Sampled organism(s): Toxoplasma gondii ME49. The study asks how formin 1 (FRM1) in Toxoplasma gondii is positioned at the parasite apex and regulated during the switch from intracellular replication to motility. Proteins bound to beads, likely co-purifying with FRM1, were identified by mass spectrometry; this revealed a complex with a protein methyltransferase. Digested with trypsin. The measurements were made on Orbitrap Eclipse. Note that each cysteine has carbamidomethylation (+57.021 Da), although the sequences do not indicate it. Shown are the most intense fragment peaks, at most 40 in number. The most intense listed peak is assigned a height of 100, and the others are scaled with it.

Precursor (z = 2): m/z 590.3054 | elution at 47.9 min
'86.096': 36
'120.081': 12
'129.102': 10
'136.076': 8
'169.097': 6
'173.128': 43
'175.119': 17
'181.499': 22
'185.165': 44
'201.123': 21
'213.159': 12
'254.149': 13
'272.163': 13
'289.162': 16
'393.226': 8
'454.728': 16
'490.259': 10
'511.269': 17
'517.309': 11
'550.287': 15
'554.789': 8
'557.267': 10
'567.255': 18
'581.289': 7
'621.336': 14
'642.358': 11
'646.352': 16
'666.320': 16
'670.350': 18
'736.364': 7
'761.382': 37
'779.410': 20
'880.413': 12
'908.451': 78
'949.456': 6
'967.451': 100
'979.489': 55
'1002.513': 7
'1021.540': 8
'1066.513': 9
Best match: TVAELVYDNR
Probability correct: 99%
Alternative assignments: n/a
Monoisotopic mass: 1178.5932 Da
Precursor error: +2.6 ppm
Intensity explained: 54%
Cleavages seen: 7 of 9
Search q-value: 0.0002
Source protein: Cysteine repeat modular protein B (TGRH88_015880, A0A7J6KC99)
Residues: 4981-4990
Precursor neutral mass: 1178.596 Da
Peak annotations: 908.451 -> y7, 979.489 -> y8, 185.165 -> internal LV-28, 173.128 -> a2, 86.096 -> imm. L/I, 201.123 -> b2, 779.410 -> y6, 567.255 -> y4, 175.119 -> y1, 454.728 -> y7(2+), 289.162 -> y2, 666.320 -> y5, 272.163 -> b3, 254.149 -> b3-18, 213.159 -> internal LV, 136.076 -> imm. Y, 581.289 -> parent-18(2+)